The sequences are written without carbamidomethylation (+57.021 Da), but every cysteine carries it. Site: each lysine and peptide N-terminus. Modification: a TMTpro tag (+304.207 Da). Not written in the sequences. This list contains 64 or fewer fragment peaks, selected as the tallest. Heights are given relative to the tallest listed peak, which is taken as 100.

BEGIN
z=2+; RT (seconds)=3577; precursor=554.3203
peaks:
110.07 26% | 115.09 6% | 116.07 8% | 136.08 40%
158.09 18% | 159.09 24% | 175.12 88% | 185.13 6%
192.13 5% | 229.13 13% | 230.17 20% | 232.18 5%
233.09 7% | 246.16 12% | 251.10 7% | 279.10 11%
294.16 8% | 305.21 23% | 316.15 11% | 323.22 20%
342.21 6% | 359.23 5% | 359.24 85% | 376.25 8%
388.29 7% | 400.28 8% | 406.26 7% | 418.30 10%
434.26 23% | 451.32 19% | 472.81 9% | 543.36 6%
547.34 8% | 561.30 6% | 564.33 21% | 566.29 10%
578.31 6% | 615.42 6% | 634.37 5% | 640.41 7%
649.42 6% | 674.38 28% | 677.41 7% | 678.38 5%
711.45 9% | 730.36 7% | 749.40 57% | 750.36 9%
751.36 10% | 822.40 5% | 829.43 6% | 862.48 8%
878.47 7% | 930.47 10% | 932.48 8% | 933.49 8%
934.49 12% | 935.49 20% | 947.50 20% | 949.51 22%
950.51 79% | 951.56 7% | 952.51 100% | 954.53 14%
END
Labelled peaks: 175.12 is y1 +R | 246.16 is y2 +A | 359.24 is y3 +I | 561.30 is y5 +SD | 674.38 is y6 +L | 434.26 is b1 +E | 547.34 is b2 +L | 634.37 is b3 +S | 749.40 is b4 +D | 862.48 is b5 +I | 158.09 is y1-NH3 | 229.13 is y2-NH3 | 342.21 is y3-NH3 | 406.26 is a1 | 316.15 is internal-LSD | 305.21 is tag ion
Rank 1: ELSDIAR
Match probability: 0.65
Other contenders: ELSDLAR (confidence 0.35)
Mass alone cannot separate the I and L versions.

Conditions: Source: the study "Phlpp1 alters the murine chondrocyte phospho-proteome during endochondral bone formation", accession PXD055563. The sample originates from Mus musculus. The protease here was trypsin. Which instrument? Orbitrap Fusion Lumos.